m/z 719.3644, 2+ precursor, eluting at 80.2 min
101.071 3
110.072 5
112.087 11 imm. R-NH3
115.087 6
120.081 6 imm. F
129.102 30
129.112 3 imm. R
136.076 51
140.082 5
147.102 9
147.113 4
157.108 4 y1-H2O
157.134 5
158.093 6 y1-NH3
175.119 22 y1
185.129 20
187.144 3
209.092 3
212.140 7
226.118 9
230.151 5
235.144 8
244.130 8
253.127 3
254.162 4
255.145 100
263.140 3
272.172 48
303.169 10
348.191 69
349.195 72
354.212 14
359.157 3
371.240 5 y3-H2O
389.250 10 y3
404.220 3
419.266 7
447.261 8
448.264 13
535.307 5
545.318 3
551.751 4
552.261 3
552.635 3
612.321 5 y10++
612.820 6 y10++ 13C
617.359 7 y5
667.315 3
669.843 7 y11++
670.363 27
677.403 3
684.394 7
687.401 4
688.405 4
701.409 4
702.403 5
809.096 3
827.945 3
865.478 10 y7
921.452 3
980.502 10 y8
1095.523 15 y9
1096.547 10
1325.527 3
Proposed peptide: VDKDDFTLDTLR
Estimated probability: 0.90
Modifications: none
Monoisotopic mass: 1436.7147 Da
Explained intensity: 17%

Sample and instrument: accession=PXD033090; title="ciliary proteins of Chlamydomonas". The analysed material came from Chlamydomonas reinhardtii. Experimental condition: strain: 21gr (CC-1690, mt+); genotype: wild type; material: cilia. Peptides were produced with trypsin as the protease. Acquisition: HCD on Q Exactive HF.